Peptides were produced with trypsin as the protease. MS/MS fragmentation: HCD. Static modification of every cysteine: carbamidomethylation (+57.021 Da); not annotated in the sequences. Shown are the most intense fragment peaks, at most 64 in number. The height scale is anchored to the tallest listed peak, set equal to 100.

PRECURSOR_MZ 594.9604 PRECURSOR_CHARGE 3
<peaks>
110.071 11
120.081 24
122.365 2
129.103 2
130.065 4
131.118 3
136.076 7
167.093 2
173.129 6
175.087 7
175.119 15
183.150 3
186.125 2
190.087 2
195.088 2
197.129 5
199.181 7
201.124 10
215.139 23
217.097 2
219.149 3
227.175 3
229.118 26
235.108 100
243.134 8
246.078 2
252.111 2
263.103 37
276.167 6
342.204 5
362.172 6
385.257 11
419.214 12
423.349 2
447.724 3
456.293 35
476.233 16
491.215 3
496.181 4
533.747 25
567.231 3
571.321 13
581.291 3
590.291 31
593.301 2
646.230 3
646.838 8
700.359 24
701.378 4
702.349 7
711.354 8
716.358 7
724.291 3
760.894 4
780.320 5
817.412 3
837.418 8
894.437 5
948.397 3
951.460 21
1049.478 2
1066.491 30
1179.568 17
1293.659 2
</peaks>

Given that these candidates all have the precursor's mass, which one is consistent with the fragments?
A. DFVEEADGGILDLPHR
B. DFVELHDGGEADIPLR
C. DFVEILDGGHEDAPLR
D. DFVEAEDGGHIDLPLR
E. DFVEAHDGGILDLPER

Answer: C, DFVEILDGGHEDAPLR. Matched fragment ions of the b and y series: 7 for A, 10 for B, 21 for C, 8 for D and 7 for E.

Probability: 0.99
Assignments: 110.071 Imm-H, 120.081 Imm-F, 167.093 internal-GH-CO, 175.119 y1, 195.088 internal-GH, 199.181 internal-IL-CO, 201.124 internal-VE-CO, 215.139 internal-EI-CO, 227.175 internal-IL, 229.118 internal-VE, 235.108 a2, 243.134 internal-EI, 252.111 internal-GGH, 263.103 b2, 342.204 internal-VEI, 362.172 b3, 385.257 y3, 419.214 y7²⁺, 447.724 y8²⁺, 456.293 y4, 476.233 y9²⁺, 491.215 b4, 533.747 y10²⁺, 571.321 y5, 581.291 y11-H2O²⁺, 590.291 y11²⁺, 646.838 y12²⁺, 700.359 y6, 702.349 y13-H2O²⁺, 711.354 y13²⁺, 760.894 y14²⁺, 837.418 y7, 894.437 y8, 951.460 y9, 1049.478 y10-NH3, 1066.491 y10, 1179.568 y11